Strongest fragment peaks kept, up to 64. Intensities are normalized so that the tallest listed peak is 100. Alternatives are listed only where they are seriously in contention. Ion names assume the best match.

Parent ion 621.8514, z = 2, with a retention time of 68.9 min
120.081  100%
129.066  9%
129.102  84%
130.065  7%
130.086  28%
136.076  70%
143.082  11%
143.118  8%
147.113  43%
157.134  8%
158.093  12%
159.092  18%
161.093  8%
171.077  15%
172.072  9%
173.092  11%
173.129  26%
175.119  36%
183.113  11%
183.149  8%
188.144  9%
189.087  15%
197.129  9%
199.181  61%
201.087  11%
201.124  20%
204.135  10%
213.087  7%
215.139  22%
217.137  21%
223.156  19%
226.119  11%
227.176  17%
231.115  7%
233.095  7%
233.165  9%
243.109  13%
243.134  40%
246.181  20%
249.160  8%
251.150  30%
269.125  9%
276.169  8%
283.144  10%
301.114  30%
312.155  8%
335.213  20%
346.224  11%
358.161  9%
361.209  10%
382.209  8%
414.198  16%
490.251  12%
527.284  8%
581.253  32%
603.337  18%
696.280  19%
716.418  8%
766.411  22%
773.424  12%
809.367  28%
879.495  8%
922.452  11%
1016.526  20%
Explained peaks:
m/z 129.102: y1-H2O
m/z 130.086: y1-NH3
m/z 147.113: y1
m/z 199.181: a2
m/z 227.176: b2
m/z 246.181: y2
m/z 361.209: y3
m/z 490.251: y4
m/z 527.284: b5
m/z 603.337: y5
m/z 716.418: y6
m/z 1016.526: y9
Putative peptide: ILDGQILEDVK (0.99)
Chemical formula: C55H95N13O19
Theoretical neutral mass: 1241.6867 Da
Precursor error: +1.2 ppm
Protein's organism: Treponema denticola
Neutral mass: 1241.688 Da

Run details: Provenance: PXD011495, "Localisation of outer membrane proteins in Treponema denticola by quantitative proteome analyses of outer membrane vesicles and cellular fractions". Species: Treponema denticola ATCC 35405. Experimental condition: strain: ATCC 35405. Peptides were generated by digestion with trypsin. Fragmentation by HCD; spectra measured on Q Exactive.